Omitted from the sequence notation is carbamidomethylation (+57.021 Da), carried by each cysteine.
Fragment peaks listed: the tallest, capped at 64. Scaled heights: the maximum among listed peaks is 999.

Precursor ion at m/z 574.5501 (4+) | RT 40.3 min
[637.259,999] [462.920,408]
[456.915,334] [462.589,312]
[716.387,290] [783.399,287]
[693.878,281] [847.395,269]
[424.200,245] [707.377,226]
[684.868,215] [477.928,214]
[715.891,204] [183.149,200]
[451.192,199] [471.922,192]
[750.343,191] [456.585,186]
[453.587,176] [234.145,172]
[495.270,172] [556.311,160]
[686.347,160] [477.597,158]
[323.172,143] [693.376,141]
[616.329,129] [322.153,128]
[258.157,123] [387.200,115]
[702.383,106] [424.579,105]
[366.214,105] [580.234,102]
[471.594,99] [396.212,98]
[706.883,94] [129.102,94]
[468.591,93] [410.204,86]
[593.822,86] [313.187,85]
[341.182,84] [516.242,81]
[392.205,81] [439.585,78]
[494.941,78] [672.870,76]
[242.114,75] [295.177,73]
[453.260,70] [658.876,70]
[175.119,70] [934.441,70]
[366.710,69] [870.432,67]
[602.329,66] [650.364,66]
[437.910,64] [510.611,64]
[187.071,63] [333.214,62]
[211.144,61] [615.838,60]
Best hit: QKLHELQEK[Glutaryl]LSPLGEEM[Oxidation]R
ID confidence: more likely than not, 75%
Competing matches: QK[Glutaryl]LHELQEKLSPLGEEM[Oxidation]R, less likely, 10%
Species: Homo sapiens; Measured neutral mass: 2294.171 Da
Labelled peaks, assuming the first: 175.12 (y1), 258.16 (y2-CH4SO), 322.15 (y2), 366.21 (b6-H2O²⁺), 366.71 (b6-NH3²⁺), 387.20 (y3-CH4SO), 392.21 (y7-CH4SO²⁺), 424.20 (y7²⁺), 451.19 (y3), 516.24 (y12³⁺), 580.23 (y4), 615.84 (b9-H2O²⁺), 616.33 (b9-NH3²⁺), 637.26 (y5), 672.87 (b10-NH3²⁺), 686.35 (y6-CH4SO), 715.89 (b11-H2O²⁺), 716.39 (b11-NH3²⁺), 750.34 (y6), 783.40 (y7-CH4SO), 847.40 (y7), 870.43 (y8-CH4SO), 934.44 (y8)

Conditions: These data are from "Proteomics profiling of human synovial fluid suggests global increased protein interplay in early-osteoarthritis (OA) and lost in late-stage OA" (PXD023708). The sample under study is from Homo sapiens. Sample conditions: material: synovial fluid; clinical group: knee osteoarthritis. Digestion enzyme: trypsin. Instrument: Q Exactive HF-X; fragmentation: HCD.